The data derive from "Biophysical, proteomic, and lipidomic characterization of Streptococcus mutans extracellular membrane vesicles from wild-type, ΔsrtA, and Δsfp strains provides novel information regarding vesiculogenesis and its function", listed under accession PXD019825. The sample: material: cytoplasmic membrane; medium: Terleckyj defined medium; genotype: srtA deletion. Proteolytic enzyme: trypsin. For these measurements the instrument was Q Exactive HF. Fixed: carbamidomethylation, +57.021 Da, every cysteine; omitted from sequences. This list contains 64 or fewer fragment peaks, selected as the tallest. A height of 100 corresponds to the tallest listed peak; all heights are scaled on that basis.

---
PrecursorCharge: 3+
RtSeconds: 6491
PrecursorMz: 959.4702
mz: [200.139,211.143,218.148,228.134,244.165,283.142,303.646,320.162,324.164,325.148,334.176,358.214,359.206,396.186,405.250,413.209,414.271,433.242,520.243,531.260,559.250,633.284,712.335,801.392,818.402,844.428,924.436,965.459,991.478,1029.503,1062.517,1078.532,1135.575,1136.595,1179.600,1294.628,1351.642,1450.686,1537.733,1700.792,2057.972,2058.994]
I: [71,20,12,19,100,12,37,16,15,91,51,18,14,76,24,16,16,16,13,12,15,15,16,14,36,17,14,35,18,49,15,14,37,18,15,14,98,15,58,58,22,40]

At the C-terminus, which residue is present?
K = lysine.

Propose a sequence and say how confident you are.
1. QVNAYATAPLFYSVGDTLFGKNGEDAK	0.99

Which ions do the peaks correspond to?
y2 at 218.148, y6 at 633.284, y8 at 818.402, y9 at 965.459, y10 at 1078.532, y11 at 1179.600, y12 at 1294.628, y13 at 1351.642, y14 at 1450.686, y15 at 1537.733, y16 at 1700.792, y17^2 at 924.436, y19 at 2057.972, y19^2 at 1029.503, b2 at 228.134, b4 at 413.209, b19 at 2058.994, y10-NH3^2 at 531.260, b3-H2O at 324.164, b3-NH3 at 325.148, b4-NH3 at 396.186, b5-NH3 at 559.250, b8-H2O at 801.392, a2 at 200.139, int PL at 211.143

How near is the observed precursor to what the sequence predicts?
With a calculated m/z of 959.4749, the error comes to -4.9 ppm.

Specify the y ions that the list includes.
y2, y6, y8, y9, y10, y11, y12, y13, y14, y15, y16, y17 and y19.